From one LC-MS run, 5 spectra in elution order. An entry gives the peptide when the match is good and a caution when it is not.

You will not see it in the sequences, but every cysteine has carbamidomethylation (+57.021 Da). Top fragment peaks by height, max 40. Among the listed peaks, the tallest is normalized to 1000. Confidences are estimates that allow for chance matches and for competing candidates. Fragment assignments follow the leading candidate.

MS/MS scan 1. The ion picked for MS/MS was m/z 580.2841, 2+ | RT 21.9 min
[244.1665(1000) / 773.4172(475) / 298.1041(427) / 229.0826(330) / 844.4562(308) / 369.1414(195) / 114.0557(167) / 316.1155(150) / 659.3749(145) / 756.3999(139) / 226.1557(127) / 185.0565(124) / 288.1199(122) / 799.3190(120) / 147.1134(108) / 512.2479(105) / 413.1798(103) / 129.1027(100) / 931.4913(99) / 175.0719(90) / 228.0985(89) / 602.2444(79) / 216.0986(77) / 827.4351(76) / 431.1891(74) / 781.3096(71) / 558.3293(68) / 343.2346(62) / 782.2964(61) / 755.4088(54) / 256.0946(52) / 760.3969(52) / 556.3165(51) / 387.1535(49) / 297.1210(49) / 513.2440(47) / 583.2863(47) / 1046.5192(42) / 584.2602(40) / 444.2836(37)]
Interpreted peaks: 129.1027 (y1-H2O), 147.1134 (y1), 216.0986 (internal NT), 226.1557 (y2-H2O), 244.1665 (y2), 343.2346 (y3), 431.1891 (internal NTNT), 444.2836 (y4), 558.3293 (y5), 659.3749 (y6), 755.4088 (y7-H2O), 773.4172 (y7), 827.4351 (y8-NH3), 844.4562 (y8), 931.4913 (y9)
Proposed peptides: {"[Carbamyl]-ANSANTNTVPK": "90%"}

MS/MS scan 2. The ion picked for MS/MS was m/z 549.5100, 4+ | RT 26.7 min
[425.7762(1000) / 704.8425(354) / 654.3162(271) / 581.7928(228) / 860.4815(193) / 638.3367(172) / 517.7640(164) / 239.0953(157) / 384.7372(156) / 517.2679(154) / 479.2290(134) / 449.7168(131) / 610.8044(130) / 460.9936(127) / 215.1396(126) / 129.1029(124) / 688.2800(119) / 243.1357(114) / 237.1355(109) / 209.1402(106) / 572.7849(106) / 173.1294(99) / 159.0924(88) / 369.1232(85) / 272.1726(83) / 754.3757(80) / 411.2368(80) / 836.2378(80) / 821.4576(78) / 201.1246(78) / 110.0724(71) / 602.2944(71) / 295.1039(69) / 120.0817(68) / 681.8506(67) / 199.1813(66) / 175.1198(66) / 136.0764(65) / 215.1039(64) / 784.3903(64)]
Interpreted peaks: 129.1029 (y1-H2O), 159.0924 (imm W), 215.1396 (a2), 243.1357 (b2), 517.7640 (y8++), 602.2944 (y9-NH3++), 610.8044 (y9++), 654.3162 (y10++), 688.2800 (b6), 704.8425 (y11++), 754.3757 (y12++)
Proposed peptides: {"LEENSDVTSWSEEKREEK": "90%"}

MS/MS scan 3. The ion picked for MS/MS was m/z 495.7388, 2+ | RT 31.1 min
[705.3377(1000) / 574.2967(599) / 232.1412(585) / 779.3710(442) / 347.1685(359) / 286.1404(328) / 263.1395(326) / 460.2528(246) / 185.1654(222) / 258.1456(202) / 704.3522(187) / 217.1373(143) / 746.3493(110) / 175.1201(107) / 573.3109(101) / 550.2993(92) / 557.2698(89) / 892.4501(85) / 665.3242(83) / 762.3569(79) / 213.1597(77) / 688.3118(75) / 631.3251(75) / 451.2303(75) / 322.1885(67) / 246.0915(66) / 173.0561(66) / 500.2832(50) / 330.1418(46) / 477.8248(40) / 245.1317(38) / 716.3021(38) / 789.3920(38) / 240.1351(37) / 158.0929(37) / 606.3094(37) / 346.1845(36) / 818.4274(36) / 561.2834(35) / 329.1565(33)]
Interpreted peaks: 158.0929 (y1-NH3), 173.0561 (b2), 175.1201 (y1), 217.1373 (internal IM-CO), 232.1412 (y2), 245.1317 (internal IM), 246.0915 (internal MN), 258.1456 (a3), 286.1404 (b3), 329.1565 (y3-H2O), 330.1418 (y3-NH3), 347.1685 (y3), 460.2528 (y4), 557.2698 (y5-NH3), 574.2967 (y5), 688.3118 (y6-NH3), 705.3377 (y6), 818.4274 (y7)
Proposed peptides: {"DGIMNLN[Deamidated]GR": "99%"}
Probable second peptide in the scan: VLNDVEFR [z=2] - 213.1597 (b2), 322.1885 (y2), 451.2303 (y3), 550.2993 (y4), 665.3242 (y5), 779.3710 (y6), 892.4501 (y7)

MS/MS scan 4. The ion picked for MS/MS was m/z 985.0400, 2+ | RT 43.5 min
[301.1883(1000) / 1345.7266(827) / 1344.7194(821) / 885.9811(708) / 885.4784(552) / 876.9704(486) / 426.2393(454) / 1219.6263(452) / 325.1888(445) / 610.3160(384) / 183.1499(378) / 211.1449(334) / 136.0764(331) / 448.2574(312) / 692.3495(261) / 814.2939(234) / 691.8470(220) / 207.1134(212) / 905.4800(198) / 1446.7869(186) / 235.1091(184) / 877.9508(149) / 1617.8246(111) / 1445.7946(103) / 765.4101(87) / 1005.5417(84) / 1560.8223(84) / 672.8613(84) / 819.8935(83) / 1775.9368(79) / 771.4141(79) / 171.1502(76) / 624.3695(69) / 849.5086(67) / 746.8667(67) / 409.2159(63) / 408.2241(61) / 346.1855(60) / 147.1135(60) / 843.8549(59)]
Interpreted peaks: 147.1135 (y1), 171.1502 (a2), 301.1883 (y3), 325.1888 (internal PIN), 426.2393 (internal PINT), 448.2574 (y4), 624.3695 (b6), 672.8613 (y13++), 876.9704 (y17-NH3++), 885.4784 (y17++), 885.9811 (y17++ isotope), 905.4800 (y8), 1344.7194 (y13), 1345.7266 (y13 isotope)
Proposed peptides: {"VVPINTPTAAVDQTLFPGK isolated at M+1": "45%", "VVPIN[Deamidated]TPTAAVDQTLFPGK": "45%"}

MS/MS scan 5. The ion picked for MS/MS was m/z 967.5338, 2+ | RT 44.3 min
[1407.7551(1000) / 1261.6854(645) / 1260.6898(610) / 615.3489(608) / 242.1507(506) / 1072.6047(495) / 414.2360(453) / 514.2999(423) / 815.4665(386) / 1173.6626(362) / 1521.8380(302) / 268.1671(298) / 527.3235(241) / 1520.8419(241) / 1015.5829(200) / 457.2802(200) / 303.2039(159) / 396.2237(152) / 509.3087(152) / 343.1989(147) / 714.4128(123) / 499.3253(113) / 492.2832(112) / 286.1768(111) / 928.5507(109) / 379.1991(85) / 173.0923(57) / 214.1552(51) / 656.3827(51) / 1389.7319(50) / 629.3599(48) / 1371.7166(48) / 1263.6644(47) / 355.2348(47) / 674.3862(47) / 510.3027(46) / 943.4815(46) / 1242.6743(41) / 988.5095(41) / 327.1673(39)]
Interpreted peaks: 173.0923 (b2), 214.1552 (internal LQ-CO), 242.1507 (internal LQ), 268.1671 (b3-H2O), 286.1768 (b3), 343.1989 (y3-NH3), 355.2348 (internal LQI), 396.2237 (b4-H2O), 414.2360 (b4), 457.2802 (y4), 499.3253 (a5), 509.3087 (b5-H2O), 514.2999 (y5), 527.3235 (b5), 615.3489 (y6), 656.3827 (b6-H2O), 674.3862 (b6), 714.4128 (y7), 815.4665 (y8), 928.5507 (y9), 988.5095 (b10-H2O), 1015.5829 (y10), 1072.6047 (y11), 1173.6626 (y12), 1242.6743 (y13-H2O), 1260.6898 (y13), 1261.6854 (y13 isotope), 1389.7319 (y14-H2O), 1407.7551 (y14), 1520.8419 (y15), 1521.8380 (y15 isotope)
Proposed peptides: {"ATLQIFSTGSITVTGPNVK": "99%"}

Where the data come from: Sample species: Homo sapiens. Proteins were subjected to digestion with trypsin. For these spectra the fragmentation method was HCD.